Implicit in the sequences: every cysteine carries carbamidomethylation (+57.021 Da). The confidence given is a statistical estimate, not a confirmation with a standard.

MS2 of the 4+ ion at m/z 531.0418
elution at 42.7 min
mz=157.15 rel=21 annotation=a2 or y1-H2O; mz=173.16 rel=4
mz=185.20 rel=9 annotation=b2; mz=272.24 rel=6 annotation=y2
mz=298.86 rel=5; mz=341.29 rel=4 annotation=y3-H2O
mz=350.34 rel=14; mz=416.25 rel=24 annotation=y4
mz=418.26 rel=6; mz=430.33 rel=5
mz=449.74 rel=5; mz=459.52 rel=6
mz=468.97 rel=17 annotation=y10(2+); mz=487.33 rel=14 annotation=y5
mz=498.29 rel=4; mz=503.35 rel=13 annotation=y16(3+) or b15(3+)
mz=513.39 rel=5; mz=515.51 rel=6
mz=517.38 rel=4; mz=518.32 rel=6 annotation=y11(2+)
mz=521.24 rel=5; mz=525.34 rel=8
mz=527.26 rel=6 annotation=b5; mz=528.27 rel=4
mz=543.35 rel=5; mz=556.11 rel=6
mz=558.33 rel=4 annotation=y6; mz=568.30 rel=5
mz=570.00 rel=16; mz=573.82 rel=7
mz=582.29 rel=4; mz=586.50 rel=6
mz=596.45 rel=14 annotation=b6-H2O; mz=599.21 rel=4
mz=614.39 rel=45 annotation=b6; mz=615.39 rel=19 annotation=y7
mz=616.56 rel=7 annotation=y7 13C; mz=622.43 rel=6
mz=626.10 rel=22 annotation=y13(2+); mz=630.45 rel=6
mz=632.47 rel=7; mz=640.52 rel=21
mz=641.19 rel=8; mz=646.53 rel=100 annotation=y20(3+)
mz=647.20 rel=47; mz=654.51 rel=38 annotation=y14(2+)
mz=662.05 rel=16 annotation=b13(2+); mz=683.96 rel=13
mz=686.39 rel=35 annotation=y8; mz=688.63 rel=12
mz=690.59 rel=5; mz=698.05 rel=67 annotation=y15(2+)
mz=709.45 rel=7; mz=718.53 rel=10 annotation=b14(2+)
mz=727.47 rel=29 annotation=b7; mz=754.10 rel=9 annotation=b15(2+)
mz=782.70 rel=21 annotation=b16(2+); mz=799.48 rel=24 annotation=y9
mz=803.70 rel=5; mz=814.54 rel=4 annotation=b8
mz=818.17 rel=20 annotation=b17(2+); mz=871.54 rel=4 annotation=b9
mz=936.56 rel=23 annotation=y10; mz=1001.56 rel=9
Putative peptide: AIVRSSLSGSQVHLAGAAGSPR
Match confidence: 0.99
Modified residues: none
Chemical formula: C89H153N31O29
Theoretical neutral mass: 2120.1450 Da
Mass error: -3.3 ppm
Explained intensity: 70%
Backbone bonds with an ion: 15 of 21
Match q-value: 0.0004
Taxon: Pogona vitticeps
Precursor neutral mass: 2120.138 Da

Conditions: Sample source (organism): Pogona vitticeps. The digesting enzyme was trypsin. Note that the instrument was Orbitrap Fusion Lumos. Fragment m/z values are accurate only to about 0.5.